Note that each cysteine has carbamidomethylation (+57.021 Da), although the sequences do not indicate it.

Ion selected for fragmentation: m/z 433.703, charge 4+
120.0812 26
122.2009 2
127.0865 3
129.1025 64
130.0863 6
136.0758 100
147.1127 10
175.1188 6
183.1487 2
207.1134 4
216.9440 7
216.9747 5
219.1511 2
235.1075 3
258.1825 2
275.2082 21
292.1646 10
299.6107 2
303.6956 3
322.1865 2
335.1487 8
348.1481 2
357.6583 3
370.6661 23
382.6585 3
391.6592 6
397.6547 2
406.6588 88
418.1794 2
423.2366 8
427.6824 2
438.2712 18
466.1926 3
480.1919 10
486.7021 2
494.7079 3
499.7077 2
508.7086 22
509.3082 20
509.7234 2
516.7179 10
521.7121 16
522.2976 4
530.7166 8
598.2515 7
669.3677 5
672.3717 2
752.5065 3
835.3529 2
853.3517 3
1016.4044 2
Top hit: GDYAYTILDLDETDK (weak)
Observed mass: 1730.783 Da
Ions assigned: 136.0758 is imm Y, 129.1025 is y1-H2O, 147.1127 is y1, 130.0863 is y1-NH3, 418.1794 is y7 2+, 835.3529 is y7

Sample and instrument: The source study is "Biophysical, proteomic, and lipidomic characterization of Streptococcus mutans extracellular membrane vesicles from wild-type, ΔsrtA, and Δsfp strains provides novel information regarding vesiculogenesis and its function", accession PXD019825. Source species: Streptococcus mutans serotype C. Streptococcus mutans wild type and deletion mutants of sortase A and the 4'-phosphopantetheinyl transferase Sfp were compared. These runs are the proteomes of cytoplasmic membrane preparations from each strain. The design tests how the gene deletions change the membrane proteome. The sample: material: cytoplasmic membrane; medium: Terleckyj defined medium; genotype: sfp deletion. The peptides result from digestion with trypsin. The mass spectrometer was Q Exactive HF.